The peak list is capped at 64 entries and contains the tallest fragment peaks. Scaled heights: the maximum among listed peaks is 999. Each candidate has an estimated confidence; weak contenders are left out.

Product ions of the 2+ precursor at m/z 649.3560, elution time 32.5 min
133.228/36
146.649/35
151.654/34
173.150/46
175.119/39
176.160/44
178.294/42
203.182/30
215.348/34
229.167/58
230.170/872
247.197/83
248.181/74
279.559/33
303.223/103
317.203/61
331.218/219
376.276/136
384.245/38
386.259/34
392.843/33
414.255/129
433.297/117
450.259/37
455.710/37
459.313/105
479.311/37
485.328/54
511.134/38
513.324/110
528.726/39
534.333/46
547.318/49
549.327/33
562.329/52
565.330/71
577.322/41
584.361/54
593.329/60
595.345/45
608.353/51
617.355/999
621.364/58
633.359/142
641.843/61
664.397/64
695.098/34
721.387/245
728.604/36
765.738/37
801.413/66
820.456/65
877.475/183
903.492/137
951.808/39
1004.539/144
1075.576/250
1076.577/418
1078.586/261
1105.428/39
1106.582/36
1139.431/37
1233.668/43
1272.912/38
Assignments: 376.276 is y1; 433.297 is y2; 593.329 is y3; 721.387 is y5; 820.456 is y6; 331.218 is b1; 577.322 is b3; 903.492 is y7-64; 414.255 is b2-64; 513.324 is b3-64; 584.361 is b4-64; 801.413 is b6-64; 303.223 is a1; 450.259 is a2; 549.327 is a3; 617.355 is p-64^2+; 230.170 is tag ion
Sequence: [TMT6plex]-TM[Oxidation]VAGC[Carbamidomethyl]GK[TMT6plex] (high)
Mods: a TMT 6/10/11-plex tag on the N-terminus, oxidation on M2, carbamidomethylation on C6 and a TMT 6/10/11-plex tag on K8
Molecular formula: C48[13C]8H98N12[15N]2O16S2
Precursor mass error: +3.0 ppm
Matched intensity: 51%
Backbone bonds with an ion: 6 of 7
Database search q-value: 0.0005
Organism: Mus musculus
Observed mass: 1296.697 Da

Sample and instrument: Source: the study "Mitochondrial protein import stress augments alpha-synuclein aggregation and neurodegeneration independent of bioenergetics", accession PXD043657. The origin of the sample is Mus musculus. Sample conditions: material: spinal cord, Triton X-100 insoluble fraction; extract: 0.5% Triton X-100 insoluble fraction. Protease: trypsin. MS instrument: Orbitrap Fusion Lumos.